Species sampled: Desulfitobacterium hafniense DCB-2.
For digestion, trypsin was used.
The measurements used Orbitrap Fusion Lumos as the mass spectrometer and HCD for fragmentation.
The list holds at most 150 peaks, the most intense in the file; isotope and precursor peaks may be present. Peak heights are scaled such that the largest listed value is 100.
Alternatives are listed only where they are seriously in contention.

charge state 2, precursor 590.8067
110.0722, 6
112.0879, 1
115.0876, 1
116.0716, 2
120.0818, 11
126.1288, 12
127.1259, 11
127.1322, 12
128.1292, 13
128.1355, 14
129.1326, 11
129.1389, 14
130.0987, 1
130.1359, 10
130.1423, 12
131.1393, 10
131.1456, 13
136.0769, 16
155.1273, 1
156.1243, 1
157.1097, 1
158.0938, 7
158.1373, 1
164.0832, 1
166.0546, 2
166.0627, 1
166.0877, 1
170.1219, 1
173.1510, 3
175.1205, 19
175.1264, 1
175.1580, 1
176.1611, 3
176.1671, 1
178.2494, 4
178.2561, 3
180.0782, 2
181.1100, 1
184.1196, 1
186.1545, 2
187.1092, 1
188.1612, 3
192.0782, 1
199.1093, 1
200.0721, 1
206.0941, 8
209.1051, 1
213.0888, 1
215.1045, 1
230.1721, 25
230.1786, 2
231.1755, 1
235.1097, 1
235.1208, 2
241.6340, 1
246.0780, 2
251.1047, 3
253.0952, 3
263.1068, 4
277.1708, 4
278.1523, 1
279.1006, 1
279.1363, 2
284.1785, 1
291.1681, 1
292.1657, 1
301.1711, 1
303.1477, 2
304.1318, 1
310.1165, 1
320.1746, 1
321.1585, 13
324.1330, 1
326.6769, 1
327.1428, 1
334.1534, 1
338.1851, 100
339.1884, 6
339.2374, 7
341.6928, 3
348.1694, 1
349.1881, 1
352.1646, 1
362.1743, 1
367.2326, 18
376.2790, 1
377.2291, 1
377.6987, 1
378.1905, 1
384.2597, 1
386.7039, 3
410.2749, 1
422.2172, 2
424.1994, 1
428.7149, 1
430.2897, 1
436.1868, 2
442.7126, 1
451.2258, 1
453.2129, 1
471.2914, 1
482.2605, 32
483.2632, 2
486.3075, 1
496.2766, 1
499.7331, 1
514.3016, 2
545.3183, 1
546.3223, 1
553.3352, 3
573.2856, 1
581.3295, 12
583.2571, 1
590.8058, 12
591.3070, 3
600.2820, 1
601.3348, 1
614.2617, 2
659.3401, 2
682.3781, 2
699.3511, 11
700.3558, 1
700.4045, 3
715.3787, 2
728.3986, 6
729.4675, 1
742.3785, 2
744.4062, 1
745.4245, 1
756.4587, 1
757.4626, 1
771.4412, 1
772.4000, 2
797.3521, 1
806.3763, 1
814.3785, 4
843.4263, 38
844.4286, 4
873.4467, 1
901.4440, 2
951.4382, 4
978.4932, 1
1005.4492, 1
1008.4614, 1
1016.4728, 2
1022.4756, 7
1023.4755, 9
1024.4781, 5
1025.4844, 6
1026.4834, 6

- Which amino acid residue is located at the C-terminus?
  That is arginine (R).

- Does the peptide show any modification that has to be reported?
  Yes, the peptide bears a TMT 6/10/11-plex tag on the N-terminus.

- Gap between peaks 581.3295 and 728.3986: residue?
  The peaks are 147.0691 apart, matching phenylalanine (F) with residue mass 147.0684.

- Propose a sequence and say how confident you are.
  [TMT6plex]-HDVFDYR (confidence 0.99)

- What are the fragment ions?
  110.0722 is immonium H, 112.0879 is immonium R-NH3, 120.0818 is immonium F, 126.1288 is tag reporter, 127.1259 is tag reporter, 127.1322 is tag reporter, 128.1292 is tag reporter, 128.1355 is tag reporter, 129.1326 is tag reporter, 129.1389 is tag reporter, 130.1359 is tag reporter, 130.1423 is tag reporter, 131.1393 is tag reporter, 131.1456 is tag reporter, 136.0769 is immonium Y, 157.1097 is y1-H2O, 158.0938 is y1-NH3, 175.1205 is y1, 187.1092 is internal DV-CO, 215.1045 is internal DV, 230.1721 is intact tag, 231.1755 is intact tag isotope, 235.1097 is internal FD-CO, 251.1047 is internal DY-CO, 263.1068 is internal FD, 279.1006 is internal DY, 320.1746 is y2-H2O, 321.1585 is y2-NH3, 338.1851 is y2, 339.1884 is y2 isotope, 339.2374 is a1, 362.1743 is internal DVF, 367.2326 is b1, 422.2172 is b5^2, 436.1868 is y3-NH3, 453.2129 is y3, 482.2605 is b2, 483.2632 is b2 isotope, 553.3352 is a3, 581.3295 is b3, 583.2571 is y4-NH3, 590.8058 is precursor^2, 591.3070 is precursor^2 isotope, 600.2820 is y4, 699.3511 is y5, 700.3558 is y5 isotope, 700.4045 is a4, 728.3986 is b4, 797.3521 is y6-NH3, 814.3785 is y6, 843.4263 is b5, 844.4286 is b5 isotope

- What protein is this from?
  DUF5412 domain-containing protein (Dhaf_2395, B8FTJ0), residues 111 to 117.

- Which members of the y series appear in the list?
  y1, y2, y3, y4, y5 and y6.